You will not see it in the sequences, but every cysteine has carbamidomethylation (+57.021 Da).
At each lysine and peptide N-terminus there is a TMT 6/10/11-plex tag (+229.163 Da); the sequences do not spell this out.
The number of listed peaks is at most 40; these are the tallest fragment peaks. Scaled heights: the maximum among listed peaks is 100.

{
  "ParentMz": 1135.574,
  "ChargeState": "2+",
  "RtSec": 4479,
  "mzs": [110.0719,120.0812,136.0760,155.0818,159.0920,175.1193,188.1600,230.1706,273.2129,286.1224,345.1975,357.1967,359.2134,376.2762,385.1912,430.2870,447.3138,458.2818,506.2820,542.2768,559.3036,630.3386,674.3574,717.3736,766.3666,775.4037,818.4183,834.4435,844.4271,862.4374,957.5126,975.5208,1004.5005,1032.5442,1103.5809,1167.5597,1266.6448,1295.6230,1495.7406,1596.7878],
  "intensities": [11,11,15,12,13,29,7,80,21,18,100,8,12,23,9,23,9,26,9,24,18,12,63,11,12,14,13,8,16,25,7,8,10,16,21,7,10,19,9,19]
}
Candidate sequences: {"DITDTSIGAYWTSAPGMVR": "99%"}
Modifications: only the fixed ones
Elemental formula: C97[13C]4H157N24[15N]O32S
Protein: Collagen alpha-1(XII) chain (Col12a1, Q60847)
Position in protein: 915-933
Protein's organism: Mus musculus
Stretches of unproven order: T3-D4, P15-V18
Peaks accounted for: {"136.0760": "immonium Y", "155.0818": "int. PG", "159.0920": "immonium W", "175.1193": "y1", "230.1706": "cleaved tag", "286.1224": "int. PGM", "345.1975": "b1", "385.1912": "int. PGMV", "430.2870": "a2", "458.2818": "b2", "542.2768": "y5-NH3", "559.3036": "y5", "630.3386": "y6", "674.3574": "b4", "717.3736": "y7", "775.4037": "b5", "818.4183": "y8", "834.4435": "a6", "844.4271": "b6-H2O", "862.4374": "b6", "957.5126": "b7-H2O", "975.5208": "b7", "1004.5005": "y9", "1032.5442": "b8", "1103.5809": "b9", "1167.5597": "y10", "1266.6448": "b10", "1295.6230": "y12", "1495.7406": "y14", "1596.7878": "y15"}

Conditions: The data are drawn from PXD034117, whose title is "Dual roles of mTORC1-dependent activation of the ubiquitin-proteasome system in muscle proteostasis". Material from Mus musculus was analysed. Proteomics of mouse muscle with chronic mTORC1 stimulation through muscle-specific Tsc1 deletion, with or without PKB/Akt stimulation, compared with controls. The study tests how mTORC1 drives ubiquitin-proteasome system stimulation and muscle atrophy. Sample details: material: skeletal muscle. Digested with trypsin. Spectrometer: Q Exactive HF.